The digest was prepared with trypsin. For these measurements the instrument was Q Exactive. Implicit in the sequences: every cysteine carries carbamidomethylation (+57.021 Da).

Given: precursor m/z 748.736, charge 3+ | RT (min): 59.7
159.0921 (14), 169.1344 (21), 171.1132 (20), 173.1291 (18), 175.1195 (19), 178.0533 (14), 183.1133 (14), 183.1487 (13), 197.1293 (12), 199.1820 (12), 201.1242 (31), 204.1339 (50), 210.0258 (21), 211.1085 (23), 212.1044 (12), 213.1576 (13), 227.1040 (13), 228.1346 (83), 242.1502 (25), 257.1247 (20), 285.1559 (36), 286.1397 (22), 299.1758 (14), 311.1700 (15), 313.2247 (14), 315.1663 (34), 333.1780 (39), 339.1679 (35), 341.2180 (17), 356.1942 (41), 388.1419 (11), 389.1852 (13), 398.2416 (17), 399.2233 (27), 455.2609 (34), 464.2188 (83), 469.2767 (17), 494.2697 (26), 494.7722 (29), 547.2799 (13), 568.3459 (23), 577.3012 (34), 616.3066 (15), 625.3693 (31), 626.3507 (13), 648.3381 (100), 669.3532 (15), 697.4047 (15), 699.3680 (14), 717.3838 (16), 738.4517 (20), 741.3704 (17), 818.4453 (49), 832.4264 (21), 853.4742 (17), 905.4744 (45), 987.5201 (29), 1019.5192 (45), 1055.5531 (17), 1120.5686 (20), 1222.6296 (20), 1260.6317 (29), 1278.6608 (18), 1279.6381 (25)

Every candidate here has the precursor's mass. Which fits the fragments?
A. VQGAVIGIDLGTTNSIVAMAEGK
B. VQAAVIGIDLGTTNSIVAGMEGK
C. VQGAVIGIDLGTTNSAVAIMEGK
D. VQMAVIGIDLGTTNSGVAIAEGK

The peptide is VQGAVIGIDLGTTNSAVAIMEGK (C). Counting the matched b and y ions gives 15 for A, 6 for B, 17 for C and 3 for D.

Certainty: high, 99%
Fragment ions: 171.1132 [AV internal] | 204.1339 [y2] | 211.1085 [b2-NH3] | 228.1346 [b2] | 242.1502 [AVA internal] | 257.1247 [QGA internal] | 285.1559 [b3] | 286.1397 [GID internal] | 315.1663 [y3-H2O] | 333.1780 [y3] | 339.1679 [b4-NH3] | 341.2180 [GAVI internal] | 356.1942 [b4] | 399.2233 [IGID internal] | 455.2609 [b5] | 464.2188 [y4] | 568.3459 [b6] | 577.3012 [y5] | 625.3693 [b7] | 648.3381 [y6] | 738.4517 [b8] | 818.4453 [y8] | 853.4742 [b9] | 905.4744 [y9] | 1019.5192 [y10] | 1120.5686 [y11] | 1260.6317 [y13-H2O]